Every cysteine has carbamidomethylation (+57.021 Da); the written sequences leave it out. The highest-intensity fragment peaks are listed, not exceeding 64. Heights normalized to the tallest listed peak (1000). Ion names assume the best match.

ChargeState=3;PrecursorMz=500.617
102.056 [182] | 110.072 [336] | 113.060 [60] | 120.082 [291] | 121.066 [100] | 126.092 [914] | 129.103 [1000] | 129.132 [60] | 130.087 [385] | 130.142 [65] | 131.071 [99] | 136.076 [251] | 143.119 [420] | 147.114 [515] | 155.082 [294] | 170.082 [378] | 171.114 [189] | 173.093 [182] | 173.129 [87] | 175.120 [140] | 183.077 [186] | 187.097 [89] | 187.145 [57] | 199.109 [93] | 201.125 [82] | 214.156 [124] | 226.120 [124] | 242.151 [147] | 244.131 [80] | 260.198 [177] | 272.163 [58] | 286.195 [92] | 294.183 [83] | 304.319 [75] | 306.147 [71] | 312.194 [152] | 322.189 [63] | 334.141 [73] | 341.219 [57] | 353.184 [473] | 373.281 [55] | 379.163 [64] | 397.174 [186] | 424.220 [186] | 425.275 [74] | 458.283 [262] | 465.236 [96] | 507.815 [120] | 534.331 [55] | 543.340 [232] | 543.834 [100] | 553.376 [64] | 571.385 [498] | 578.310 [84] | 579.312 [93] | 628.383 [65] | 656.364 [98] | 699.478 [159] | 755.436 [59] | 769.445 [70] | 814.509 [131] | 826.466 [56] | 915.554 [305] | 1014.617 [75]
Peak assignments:
147.114  y1 +K
260.198  y2 +I
373.281  y3 +L
187.145  y3++
571.385  y5 +PT
286.195  y5++
699.478  y6 +K
814.509  y7 +D
915.554  y8 +T
458.283  y8++
1014.617  y9 +V
507.815  y9++
543.340  y10++ +A
465.236  b8++
129.103  y1-H2O
130.087  y1-NH3
553.376  y5-H2O
534.331  y10-H2O++
183.077  b2-H2O
397.174  b3-H2O
102.056  a1
173.093  a2
272.163  internal AVT
294.183  internal PTL-H2O
312.194  internal PTL
425.275  internal PTLI
543.834  y10++ 13C
Peptide call: EAK(mal)AVTDKPTLIK
Match confidence: very high, 99%
Chemical formula: C66H114N16O23; Calculated mass: 1498.8243 Da; Bond coverage: 9 of 12; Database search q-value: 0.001; Precursor neutral mass: 1498.829 Da; Order not fixed by the main ion series: E1-K3, P9-T10

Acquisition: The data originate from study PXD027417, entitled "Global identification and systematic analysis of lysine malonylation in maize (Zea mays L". The specimen is from Zea mays. The proteins were cleaved with trypsin. Setup: Q Exactive Plus, HCD.